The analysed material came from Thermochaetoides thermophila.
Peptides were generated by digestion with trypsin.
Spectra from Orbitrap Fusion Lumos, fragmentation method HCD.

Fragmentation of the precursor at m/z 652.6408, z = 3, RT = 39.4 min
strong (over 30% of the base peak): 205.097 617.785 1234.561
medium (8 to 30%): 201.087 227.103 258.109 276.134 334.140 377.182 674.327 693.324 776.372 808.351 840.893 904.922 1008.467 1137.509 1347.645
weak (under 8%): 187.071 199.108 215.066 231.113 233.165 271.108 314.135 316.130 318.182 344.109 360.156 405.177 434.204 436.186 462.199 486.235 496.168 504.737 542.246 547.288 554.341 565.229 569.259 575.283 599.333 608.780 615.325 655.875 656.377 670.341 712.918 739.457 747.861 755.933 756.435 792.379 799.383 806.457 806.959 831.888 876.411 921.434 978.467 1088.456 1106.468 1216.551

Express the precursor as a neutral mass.
1954.901 Da, i.e. (m/z − 1.00728) × 3.

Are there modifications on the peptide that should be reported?
Yes. To report: carbamidomethylation on C15.

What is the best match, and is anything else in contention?
FGAEGFLPESLDKEC[Carbamidomethyl]EK (99%)

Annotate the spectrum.
187.071	int. EG
199.108	int. PE-CO
201.087	int. AE
205.097	b2
227.103	int. PE
258.109	int. GAE
276.134	b3
314.135	int. PES
316.130	int. EGF-H2O
318.182	int. GFL
334.140	int. EGF
377.182	a4
405.177	b4
434.204	a5
436.186	y3
462.199	b5
504.737	y8²⁺
542.246	int. PESLD
565.229	y4
569.259	y9²⁺
608.780	y10-H2O²⁺
617.785	y10²⁺
670.341	int. PESLDK
674.327	y11²⁺
693.324	y5
747.861	y12²⁺
776.372	y13²⁺
808.351	y6
876.411	y15²⁺
904.922	y16²⁺
921.434	y7
1008.467	y8
1137.509	y9
1216.551	y10-H2O
1234.561	y10
1347.645	y11

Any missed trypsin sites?
1 missed, following K13.

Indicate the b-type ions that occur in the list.
b2, b3, b4 and b5.

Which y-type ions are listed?
y3, y4, y5, y6, y7, y8, y9, y10, y11, y12, y13, y15 and y16.